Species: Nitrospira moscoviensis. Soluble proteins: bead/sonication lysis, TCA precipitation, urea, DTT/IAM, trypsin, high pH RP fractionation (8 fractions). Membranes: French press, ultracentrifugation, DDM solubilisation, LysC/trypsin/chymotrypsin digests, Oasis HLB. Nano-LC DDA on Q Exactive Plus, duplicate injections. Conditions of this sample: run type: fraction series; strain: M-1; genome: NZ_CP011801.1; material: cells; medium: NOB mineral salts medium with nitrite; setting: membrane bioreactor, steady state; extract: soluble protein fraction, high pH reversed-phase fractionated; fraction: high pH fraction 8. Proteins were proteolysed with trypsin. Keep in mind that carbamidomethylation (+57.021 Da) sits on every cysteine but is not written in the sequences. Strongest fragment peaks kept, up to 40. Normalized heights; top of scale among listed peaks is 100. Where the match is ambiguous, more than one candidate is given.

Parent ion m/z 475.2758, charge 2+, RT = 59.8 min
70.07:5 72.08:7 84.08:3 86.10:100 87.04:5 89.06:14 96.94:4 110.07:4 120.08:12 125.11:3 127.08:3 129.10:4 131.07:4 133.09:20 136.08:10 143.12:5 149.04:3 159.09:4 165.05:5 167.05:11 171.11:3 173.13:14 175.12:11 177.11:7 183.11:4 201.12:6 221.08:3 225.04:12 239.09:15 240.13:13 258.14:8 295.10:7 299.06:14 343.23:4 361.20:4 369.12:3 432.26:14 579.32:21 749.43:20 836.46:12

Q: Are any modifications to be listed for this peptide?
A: No reportable modification.

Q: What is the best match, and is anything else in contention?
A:
#1 LSGLFGLSR - almost certain

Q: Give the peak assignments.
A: 175.12: y1, 432.26: y4, 579.32: y5, 749.43: y7, 836.46: y8, 201.12: b2, 258.14: b3, 183.11: b2-18, 240.13: b3-18, 173.13: a2, 143.12: internal-GL-28, 171.11: internal-GL, 86.10: L/I immonium, 120.08: F immonium

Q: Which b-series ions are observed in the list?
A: b2 and b3.

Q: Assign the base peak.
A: The signal at m/z 86.10 is annotated L/I immonium: the immonium ion of leucine or isoleucine.

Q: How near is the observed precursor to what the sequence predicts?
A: The expected m/z is 475.2769, making the error -2.3 ppm.